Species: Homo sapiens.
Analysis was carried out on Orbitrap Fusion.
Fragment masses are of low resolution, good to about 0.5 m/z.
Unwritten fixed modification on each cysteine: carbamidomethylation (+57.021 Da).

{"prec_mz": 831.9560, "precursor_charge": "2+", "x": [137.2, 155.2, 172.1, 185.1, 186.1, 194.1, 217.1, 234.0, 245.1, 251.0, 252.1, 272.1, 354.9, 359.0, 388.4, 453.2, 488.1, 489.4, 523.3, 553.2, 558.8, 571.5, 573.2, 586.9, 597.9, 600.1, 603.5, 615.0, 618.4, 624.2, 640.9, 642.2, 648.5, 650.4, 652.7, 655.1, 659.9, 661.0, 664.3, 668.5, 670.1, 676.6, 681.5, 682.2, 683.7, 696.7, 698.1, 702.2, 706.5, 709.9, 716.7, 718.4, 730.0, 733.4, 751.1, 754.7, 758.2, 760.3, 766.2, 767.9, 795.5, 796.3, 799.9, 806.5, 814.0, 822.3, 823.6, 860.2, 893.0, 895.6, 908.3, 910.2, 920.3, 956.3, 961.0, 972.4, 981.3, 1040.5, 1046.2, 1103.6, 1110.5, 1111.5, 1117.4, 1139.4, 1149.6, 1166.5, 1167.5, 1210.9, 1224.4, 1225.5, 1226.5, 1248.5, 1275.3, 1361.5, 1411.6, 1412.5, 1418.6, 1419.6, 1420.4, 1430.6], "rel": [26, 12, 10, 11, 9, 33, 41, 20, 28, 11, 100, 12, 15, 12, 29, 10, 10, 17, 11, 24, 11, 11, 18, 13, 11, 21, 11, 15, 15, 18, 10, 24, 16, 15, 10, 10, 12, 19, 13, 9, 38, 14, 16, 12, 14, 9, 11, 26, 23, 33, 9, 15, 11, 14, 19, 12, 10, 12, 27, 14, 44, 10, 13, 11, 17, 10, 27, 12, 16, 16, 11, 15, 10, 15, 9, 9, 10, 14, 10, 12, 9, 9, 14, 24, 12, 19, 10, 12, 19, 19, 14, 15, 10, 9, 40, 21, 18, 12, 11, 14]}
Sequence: MLGK[+8.0142]DEDENVK[+8.0142]K[+8.0142]PK[+8.0142], 99%
Formula: C45[13C]24H119N11[15N]8O24S; Calculated monoisotopic mass: 1661.8964 Da; Precursor mass error: +0.6 ppm; Share of listed intensity explained: 26%; Cleavages seen: 8 of 13; Source protein: Nucleolar protein 14 (NOP14, P78316); Taxon: Homo sapiens; Order not shown by the fragments: M1-L2, K4-D5, D7-N9
Annotated peaks: 155.2 (y1), 217.1 (a2), 245.1 (b2), 252.1 (y2), 553.2 (b5), 664.3 (b6-H2O), 681.5 (y11++), 682.2 (b6), 709.9 (y12++), 908.3 (b8-H2O), 1040.5 (b9), 1110.5 (y9), 1139.4 (b10), 1411.6 (b12), 1412.5 (b12 M+1), 1418.6 (y12), 1419.6 (y12 M+1)